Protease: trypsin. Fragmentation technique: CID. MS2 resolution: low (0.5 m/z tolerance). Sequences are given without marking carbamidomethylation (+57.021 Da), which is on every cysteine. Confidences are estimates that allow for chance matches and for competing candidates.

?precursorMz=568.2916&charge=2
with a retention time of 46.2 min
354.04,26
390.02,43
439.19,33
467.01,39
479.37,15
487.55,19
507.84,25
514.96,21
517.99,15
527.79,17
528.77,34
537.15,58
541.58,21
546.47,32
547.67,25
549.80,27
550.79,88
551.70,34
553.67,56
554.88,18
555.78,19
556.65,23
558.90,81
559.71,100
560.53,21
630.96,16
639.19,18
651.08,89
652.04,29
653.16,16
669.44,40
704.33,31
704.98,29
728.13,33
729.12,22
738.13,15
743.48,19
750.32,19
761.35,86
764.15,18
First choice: EELLNFSQR (confident)
Mods: none; Elemental formula: C49H78N14O17; Mass error: +1.5 ppm; Matched intensity: 27%; Cleavages seen: 5 of 8; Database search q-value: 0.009; Neutral mass: 1134.569 Da
Peak identities:
* 354.04 = b3-18
* 390.02 = y3
* 439.19 = y7^2
* 537.15 = y4
* 558.90 = p-18^2
* 651.08 = y5
* 652.04 = y5 M+1
* 764.15 = y6